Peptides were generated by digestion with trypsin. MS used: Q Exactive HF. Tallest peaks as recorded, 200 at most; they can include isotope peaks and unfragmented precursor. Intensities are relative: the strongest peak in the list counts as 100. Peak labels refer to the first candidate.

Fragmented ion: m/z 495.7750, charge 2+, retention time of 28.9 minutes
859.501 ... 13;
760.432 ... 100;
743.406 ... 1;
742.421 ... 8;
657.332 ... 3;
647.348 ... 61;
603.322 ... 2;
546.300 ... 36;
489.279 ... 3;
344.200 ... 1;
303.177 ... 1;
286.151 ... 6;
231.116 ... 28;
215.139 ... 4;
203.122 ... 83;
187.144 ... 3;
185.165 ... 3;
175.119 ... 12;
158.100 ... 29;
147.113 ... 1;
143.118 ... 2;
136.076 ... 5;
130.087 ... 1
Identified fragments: 175.119 y1 | 303.177 y2 | 489.279 y4 | 546.300 y5 | 647.348 y6 | 760.432 y7 | 859.501 y8 | 231.116 b2 | 344.200 b3 | 286.151 y2-NH3 | 742.421 y7-H2O | 743.406 y7-NH3 | 203.122 a2 | 187.144 int(LT-CO) | 215.139 int(LT)
Putative peptide: MVLTGSVQR
Confidence: very high
Modifications: none
Elemental formula: C41H75N13O13S
Bonds covered: 7 of 8
Stretches of unproven order: S6-V7